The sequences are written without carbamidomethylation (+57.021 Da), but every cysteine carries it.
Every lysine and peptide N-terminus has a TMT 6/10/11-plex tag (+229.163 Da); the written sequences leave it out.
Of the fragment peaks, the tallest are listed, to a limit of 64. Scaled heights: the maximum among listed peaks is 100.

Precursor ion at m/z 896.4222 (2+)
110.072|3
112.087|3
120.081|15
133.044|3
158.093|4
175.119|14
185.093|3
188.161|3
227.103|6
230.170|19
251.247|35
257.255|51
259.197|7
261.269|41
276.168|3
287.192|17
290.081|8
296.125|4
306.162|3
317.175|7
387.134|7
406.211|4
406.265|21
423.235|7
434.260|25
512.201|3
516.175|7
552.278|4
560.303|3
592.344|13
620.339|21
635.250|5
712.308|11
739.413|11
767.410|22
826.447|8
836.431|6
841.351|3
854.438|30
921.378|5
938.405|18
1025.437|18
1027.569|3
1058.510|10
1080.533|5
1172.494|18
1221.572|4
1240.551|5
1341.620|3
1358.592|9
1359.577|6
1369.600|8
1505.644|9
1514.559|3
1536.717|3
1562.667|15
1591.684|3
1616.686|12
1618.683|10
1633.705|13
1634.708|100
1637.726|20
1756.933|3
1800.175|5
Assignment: GFWFSPECEFTR
Estimated probability: 0.99
Close rivals: none close
Formula: C81[13C]4H115N18[15N]O22S
Theoretical neutral mass: 1790.8289 Da
Error: +0.5 ppm
Bond coverage: 11 of 11
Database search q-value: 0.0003
Protein: Argininosuccinate synthase (MGAL_10B048083, A0A8B6HSX4)
Position in protein: 325-336
Measured neutral mass: 1790.830 Da
Order not fixed by the main ion series: none
Identified fragments:
ion	m/z
y1	175.119
y2	276.168
y3	423.235
y4	552.278
y5	712.308
y6	841.351
y7	938.405
y8	1025.437
y9	1172.494
y10	1358.592
y11	1505.644
b1	287.192
b2	434.260
b3	620.339
b4	767.410
b5	854.438
b7	1080.533
b8	1240.551
b9	1369.600
y1-17	158.093
y3-17	406.211
y7-17	921.378
b5-18	836.431
a1	259.197
a2	406.265
a3	592.344
a4	739.413
a5	826.447
a9	1341.620
int(SP)	185.093
int(PE)	227.103
int(EC)	290.081
int(PEC)	387.134
int(PECE)	516.175
imm(R-17)	112.087
imm(F)	120.081
imm(C(cam))	133.044
tag ion	230.170

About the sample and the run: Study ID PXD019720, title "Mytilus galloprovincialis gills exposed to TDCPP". The biological source of the sample is Mytilus galloprovincialis. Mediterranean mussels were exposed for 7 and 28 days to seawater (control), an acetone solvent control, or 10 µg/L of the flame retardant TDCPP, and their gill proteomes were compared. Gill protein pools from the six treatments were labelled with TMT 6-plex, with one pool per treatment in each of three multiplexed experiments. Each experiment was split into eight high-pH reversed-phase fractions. Recorded for this sample: run type: fraction series; material: gills; mixed conditions: control, solvent control (acetone) and TDCPP 10 µg/L at 7 and 28 days; extract: high pH reversed-phase peptide fraction; fraction: fraction 6. Digestion: trypsin. Data acquired on LTQ Orbitrap Elite.